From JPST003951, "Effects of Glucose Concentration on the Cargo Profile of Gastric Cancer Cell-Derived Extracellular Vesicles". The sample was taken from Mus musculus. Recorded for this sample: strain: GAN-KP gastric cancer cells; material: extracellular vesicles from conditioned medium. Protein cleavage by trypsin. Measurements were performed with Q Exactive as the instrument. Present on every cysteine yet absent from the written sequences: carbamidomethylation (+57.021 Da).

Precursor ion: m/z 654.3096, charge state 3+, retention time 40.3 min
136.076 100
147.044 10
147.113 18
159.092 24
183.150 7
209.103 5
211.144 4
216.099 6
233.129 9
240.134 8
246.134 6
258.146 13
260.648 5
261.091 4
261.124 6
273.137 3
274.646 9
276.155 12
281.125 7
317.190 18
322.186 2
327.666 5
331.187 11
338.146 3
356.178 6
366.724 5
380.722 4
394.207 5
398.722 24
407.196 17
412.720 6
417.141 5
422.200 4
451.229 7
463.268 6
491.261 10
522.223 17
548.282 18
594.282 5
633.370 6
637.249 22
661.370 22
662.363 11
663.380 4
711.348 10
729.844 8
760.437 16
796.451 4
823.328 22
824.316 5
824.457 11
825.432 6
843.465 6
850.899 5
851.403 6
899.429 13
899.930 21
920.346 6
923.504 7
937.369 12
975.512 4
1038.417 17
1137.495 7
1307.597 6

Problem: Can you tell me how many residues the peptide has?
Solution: 16 residues long.

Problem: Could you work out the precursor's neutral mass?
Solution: The neutral mass is 1959.907 Da, from (m/z − 1.00728) × 3.

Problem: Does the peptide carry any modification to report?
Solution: No.

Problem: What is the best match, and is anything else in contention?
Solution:
  YPIEHGIITNWDDMEK (0.99)

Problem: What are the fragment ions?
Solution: {"136.076": "immonium Y", "147.113": "y1", "159.092": "immonium W", "183.150": "PI-CO internal", "211.144": "PI internal", "216.099": "TN internal", "233.129": "a2", "258.146": "y2-H2O", "261.091": "ME internal", "261.124": "b2", "276.155": "y2", "407.196": "y3", "417.141": "WDD internal", "522.223": "y4", "637.249": "y5", "711.348": "b12-H2O++", "729.844": "y12++", "823.328": "y6", "850.899": "y14++", "851.403": "y14++ iso1", "899.429": "y15++", "899.930": "y15++ iso1", "920.346": "y7-NH3", "923.504": "b8", "937.369": "y7", "1038.417": "y8"}

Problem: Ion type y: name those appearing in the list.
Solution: y1, y2, y3, y4, y5, y6, y7, y8, y12, y14 and y15.

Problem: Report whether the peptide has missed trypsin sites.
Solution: No missed cleavages.